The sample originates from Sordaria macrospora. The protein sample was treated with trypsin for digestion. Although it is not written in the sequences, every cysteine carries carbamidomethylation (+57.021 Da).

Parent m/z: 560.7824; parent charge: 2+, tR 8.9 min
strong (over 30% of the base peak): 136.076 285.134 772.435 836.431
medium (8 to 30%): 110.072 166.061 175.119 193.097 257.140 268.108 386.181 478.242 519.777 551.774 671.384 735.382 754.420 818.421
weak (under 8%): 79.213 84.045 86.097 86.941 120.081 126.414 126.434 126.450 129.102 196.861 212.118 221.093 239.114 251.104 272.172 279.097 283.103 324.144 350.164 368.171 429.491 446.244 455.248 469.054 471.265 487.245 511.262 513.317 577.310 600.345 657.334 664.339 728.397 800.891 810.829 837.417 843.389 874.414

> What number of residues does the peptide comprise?
Number of residues: 10.

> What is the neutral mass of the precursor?
The value is 1119.550 Da, the product of (m/z − 1.00728) and 2.

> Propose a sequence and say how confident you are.
FHTASAM[+15.9949]AIR
Estimated confidence: almost certain

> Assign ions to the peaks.
86.097	imm(L/I)
110.072	imm(H)
120.081	imm(F)
175.119	y1
239.114	int HT
257.140	a2
285.134	b2
368.171	b3-H2O
386.181	b3
455.248	y9-CH4SO++
478.242	y9-H2O++
487.245	y9++
513.317	y5-CH4SO
551.774	precursor-H2O++
577.310	y5
600.345	y6-CH4SO
664.339	y6
671.384	y7-CH4SO
735.382	y7
772.435	y8-CH4SO
818.421	y8-H2O
836.431	y8